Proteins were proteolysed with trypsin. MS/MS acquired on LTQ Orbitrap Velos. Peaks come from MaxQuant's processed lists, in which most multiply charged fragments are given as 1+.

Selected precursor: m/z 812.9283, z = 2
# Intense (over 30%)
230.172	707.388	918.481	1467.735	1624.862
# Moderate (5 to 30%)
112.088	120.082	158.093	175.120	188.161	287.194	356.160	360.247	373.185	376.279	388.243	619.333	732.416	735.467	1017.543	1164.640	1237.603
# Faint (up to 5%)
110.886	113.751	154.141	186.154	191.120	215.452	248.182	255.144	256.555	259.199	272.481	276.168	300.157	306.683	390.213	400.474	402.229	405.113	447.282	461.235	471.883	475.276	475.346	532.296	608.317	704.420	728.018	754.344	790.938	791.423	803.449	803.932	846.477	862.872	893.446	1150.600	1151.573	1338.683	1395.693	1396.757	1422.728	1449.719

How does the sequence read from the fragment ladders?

The precursor ion (m/z 812.9283, charge 2+) has a neutral mass of 1623.842 Da.

From a start of water plus a proton (19.018), the y ions read from the C-terminal end:
y1 175.120: +156.102 = R
y2 276.168: +101.048 = T
y3 390.213: +114.045 = N
y5 608.317: +218.104 = a mass that would fit A + F
y6 707.388: +99.071 = V
y8 893.446: +186.058 = a mass that would fit A + D, or E + G
y? 1150.600: +257.154 = a mass that would fit R + T
y? 1338.683: +188.083 = a mass that would fit S + T
Last y -> MH+ (whole peptide): 286.17 = G with the terminal +229.16

Take a proton (1.007) as the start and read the b series from the N-terminus:
b1 287.194: +286.187 = G with the terminal +229.16
b2 388.243: +101.049 = T
b3 475.276: +87.033 = S
b4 532.296: +57.020 = G
b5 619.333: +87.037 = S
b6 732.416: +113.083 = L/I
b7 803.449: +71.033 = A
b8 918.481: +115.032 = D
b9 1017.543: +99.062 = V

Combined: (+229.16)-GTSGSLADV<gap 218.104>NTR. These steps give only the mass of each gap. L stands for leucine or isoleucine, which have the same mass.

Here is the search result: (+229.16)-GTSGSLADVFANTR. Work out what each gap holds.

218.104 Da is FA, whose residues add up to 218.106.
Peptide mass: 1623.842 Da (calculated).

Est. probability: 99%
Ions assigned:
* 175.120 = y1 +R
* 276.168 = y2 +T
* 390.213 = y3 +N
* 608.317 = y5 +FA
* 707.388 = y6 +V
* 893.446 = y8 +AD
* 1150.600 = y11 +GSL
* 1338.683 = y13 +TS
* 287.194 = b1 +(+229.16)-G
* 388.243 = b2 +T
* 475.276 = b3 +S
* 532.296 = b4 +G
* 619.333 = b5 +S
* 732.416 = b6 +L
* 803.449 = b7 +A
* 918.481 = b8 +D
* 1017.543 = b9 +V
* 158.093 = y1-NH3
* 373.185 = y3-NH3
* 259.199 = a1
* 360.247 = a2
* 447.282 = a3
* 704.420 = a6
* 803.932 = parent-H2O++
* 1624.862 = parent
* 300.157 = int LAD
* 112.088 = Imm-R-NH3
* 120.082 = Imm-F
* 230.172 = cleaved tag